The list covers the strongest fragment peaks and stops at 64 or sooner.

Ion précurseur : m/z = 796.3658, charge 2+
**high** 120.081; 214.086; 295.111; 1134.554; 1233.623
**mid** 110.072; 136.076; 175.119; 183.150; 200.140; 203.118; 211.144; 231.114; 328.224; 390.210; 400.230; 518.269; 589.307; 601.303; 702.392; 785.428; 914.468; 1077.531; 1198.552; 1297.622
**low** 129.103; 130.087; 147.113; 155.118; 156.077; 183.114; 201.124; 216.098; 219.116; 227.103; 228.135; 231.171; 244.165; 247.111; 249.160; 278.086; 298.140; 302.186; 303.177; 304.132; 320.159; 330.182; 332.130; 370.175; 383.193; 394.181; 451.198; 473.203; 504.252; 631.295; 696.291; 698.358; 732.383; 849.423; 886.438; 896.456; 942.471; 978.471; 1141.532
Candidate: FM[Oxidation]VGYEM[Oxidation]LAQSQR
Match confidence: 0.99
Runners-up: none
Modifications: oxidation on M2 and oxidation on M7
Elemental formula: C68H106N18O22S2
Precursor error: -0.0 ppm
Matched intensity: 56%
Backbone bonds with an ion: 11 of 12
Precursor neutral mass: 1590.717 Da
Residues the ladder does not order: F1-M2
Fragment annotation:
b2 295.111
y10-CH4SO 1134.554
y11-CH4SO 1233.623
imm F 120.081
imm Y 136.076
y1 175.119
y8-CH4SO 914.468
y5 589.307
y10 1198.552
y3 390.210
y7-CH4SO 785.428
y11 1297.622
y9-CH4SO 1077.531
y4 518.269
y6 702.392
b2-CH4SO 231.114
y8 978.471
y7 849.423
b3 394.181
b3-CH4SO 330.182
y9 1141.532
M[Oxidation]VG internal 304.132
y2 303.177
b4 451.198
VGY internal 320.159

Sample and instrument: The study's record names Spodoptera frugiperda and Trichoplusia ni. The sample: strain: Sf21; material: cells; extract: tryptic peptides, high pH reversed-phase prefractionated; method: MaxQuant Andromeda peak list, HCD FTMS. Proteins were digested with trypsin. Peaks come from MaxQuant's processed lists, in which most multiply charged fragments are given as 1+.